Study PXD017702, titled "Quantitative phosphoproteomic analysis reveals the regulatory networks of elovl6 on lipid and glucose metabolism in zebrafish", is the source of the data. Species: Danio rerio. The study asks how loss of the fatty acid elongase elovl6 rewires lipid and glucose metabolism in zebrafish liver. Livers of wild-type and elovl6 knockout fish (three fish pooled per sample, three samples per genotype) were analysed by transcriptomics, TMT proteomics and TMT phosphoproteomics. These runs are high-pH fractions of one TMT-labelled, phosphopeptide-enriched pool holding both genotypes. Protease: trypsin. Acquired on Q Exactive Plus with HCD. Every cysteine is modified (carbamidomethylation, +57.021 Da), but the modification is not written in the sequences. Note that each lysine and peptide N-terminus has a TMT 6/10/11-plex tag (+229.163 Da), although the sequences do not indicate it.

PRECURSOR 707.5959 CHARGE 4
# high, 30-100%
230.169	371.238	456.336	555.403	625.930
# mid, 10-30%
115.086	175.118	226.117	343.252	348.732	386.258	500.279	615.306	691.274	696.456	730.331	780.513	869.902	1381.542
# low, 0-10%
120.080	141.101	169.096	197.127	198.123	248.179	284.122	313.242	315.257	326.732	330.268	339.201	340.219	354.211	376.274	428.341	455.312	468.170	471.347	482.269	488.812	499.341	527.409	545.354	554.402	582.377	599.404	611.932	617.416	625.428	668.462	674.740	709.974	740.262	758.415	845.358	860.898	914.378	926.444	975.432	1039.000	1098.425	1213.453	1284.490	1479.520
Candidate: IIVPQIKPADS[Phospho]DS[Phospho]DDDEPVR
Chance of being right: 0.99
PTMs: phosphorylation on S11 and phosphorylation on S13
Formula: C110[13C]8H195N27[15N]2O46P2
Cleavages seen: 12 of 19
Precursor neutral mass: 2826.354 Da
Fragment annotation: b3 555.403 | b7++ 625.930 | b2 456.336 | tag ion 230.169 | y3 371.238 | PQ internal 226.117 | y4 500.279 | b1 343.252 | b5 780.513 | y1 175.118 | PQIK internal 696.456 | y5 615.306 | y6 730.331 | IK internal 471.347 | y13-H3PO4++ 740.262 | a1 315.257 | PA-CO internal 141.101 | b7-NH3++ 617.416 | a3 527.409 | KP internal 455.312 | QIK internal 599.404 | b9++ 709.974 | y4-H2O 482.269 | y8-H3PO4 914.378 | PA internal 169.096 | y7 845.358 | PQ-CO internal 198.123 | PAD internal 284.122 | a2 428.341 | y3-NH3 354.211 | y13-H3PO4 1479.520 | PQI internal 339.201 | VP internal 197.127 | y15-H3PO4++ 975.432